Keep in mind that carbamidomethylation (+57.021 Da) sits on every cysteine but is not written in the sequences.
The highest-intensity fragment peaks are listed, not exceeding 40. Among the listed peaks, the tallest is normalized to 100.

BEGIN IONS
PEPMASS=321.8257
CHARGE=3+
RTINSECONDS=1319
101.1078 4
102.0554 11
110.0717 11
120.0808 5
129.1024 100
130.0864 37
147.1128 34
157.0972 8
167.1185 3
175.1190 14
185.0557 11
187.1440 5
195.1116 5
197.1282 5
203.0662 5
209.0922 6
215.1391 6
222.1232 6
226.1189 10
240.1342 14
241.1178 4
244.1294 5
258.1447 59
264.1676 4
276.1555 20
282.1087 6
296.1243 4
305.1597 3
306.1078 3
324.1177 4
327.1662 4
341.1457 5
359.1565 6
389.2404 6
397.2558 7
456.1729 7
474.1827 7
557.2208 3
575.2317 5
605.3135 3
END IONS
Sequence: DDKDTIEK (prob. 98%)
Modified residues: none | Formula: C39H66N10O18 | Precursor mass error: -0.4 ppm | Bonds covered: 5 of 7 | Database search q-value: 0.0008 | Neutral mass: 962.455 Da
Assignments: 101.1078 immonium K, 102.0554 immonium E, 129.1024 y_1-18, 130.0864 y_1-17, 147.1128 y_1, 187.1440 int(TI-28), 197.1282 int(TI-18), 203.0662 a_2, 215.1391 int(TI), 244.1294 int(DK), 258.1447 y_2-18, 276.1555 y_2, 341.1457 b_3-18, 359.1565 b_3, 389.2404 y_3, 456.1729 b_4-18, 474.1827 b_4, 557.2208 b_5-18, 575.2317 b_5, 605.3135 y_5

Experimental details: Sample origin: Mus musculus. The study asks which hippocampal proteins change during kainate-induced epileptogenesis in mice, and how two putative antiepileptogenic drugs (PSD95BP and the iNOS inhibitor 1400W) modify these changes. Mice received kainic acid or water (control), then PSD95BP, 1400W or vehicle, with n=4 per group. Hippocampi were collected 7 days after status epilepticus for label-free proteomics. Sample conditions: strain: C57BL/6J; material: hippocampus; time: 7 days after status epilepticus induction. Proteins were proteolysed with trypsin. Which instrument? Q Exactive.